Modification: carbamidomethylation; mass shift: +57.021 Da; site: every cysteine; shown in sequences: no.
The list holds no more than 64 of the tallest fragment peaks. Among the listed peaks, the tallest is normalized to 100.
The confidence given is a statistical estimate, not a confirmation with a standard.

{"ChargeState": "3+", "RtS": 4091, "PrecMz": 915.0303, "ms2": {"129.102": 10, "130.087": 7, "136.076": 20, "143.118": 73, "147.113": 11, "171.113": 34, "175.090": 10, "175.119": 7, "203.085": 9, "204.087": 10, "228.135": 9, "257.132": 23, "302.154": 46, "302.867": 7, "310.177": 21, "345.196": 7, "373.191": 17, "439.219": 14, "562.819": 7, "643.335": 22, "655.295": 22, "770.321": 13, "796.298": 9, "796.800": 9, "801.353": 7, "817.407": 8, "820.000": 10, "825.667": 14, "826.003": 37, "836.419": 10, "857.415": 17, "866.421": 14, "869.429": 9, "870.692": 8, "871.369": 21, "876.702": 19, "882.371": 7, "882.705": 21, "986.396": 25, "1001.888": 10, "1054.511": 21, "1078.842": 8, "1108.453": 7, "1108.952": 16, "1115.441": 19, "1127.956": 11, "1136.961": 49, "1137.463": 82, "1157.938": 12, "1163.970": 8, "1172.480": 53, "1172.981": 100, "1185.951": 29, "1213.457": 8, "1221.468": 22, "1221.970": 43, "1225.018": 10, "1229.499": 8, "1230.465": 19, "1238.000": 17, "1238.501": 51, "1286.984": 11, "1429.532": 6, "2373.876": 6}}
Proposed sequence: GLMAGGRPEGQYS[Phospho]EDEDTDTDEYK (99%)
Elemental formula: C109H164N29O50PS
Theoretical neutral mass: 2742.0640 Da
Error: +1.8 ppm
Share of listed intensity explained: 73%
Bond coverage: 15 of 23
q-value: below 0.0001
Taxon: Homo sapiens
Fragment matches:
- y1 +K, 147.113
- y2 +Y, 310.177
- y3 +E, 439.219
- y5 +TD, 655.295
- y6 +D, 770.321
- y7 +T, 871.369
- y8 +D, 986.396
- y9 +E, 1115.441
- y10 +D, 1230.465
- y20(2+), 1185.951
- y21(2+) +A, 1221.468
- y22(2+) +M, 1286.984
- b2 +GL, 171.113
- b3 +M, 302.154
- b4 +A, 373.191
- b7 +GGR, 643.335
- b9 +PE, 869.429
- b11 +GQ, 1054.511
- y1-18, 129.102
- y1-17, 130.087
- y13-98(2+), 796.298
- y17-98(2+), 1001.888
- y19-98(2+), 1108.453
- y20-98(2+), 1136.961
- y21-98(2+), 1172.480
- y22-98(2+), 1238.000
- a2, 143.118
- a4, 345.196
- precursor-98(3+), 882.371
- int(MA-28), 175.090
- int(MA), 203.085
- immonium Y, 136.076
- y13-98(2+) iso1, 796.800
- precursor-98(3+) iso1, 882.705
- y19-98(2+) iso1, 1108.952
- y20-98(2+) iso1, 1137.463
- y21-98(2+) iso1, 1172.981
- y21(2+) iso1, 1221.970

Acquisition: Taxonomy: Homo sapiens. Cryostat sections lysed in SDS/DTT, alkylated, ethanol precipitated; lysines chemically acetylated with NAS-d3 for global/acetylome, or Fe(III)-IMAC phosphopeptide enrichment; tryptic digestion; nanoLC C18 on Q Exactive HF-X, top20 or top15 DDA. Sample conditions: material: brain tissue, entorhinal cortex; clinical group: Alzheimer's disease (Braak stage III-IV); extract: Fe(III)-IMAC phosphopeptide enrichment. Digestion protease: trypsin. Fragmented using HCD.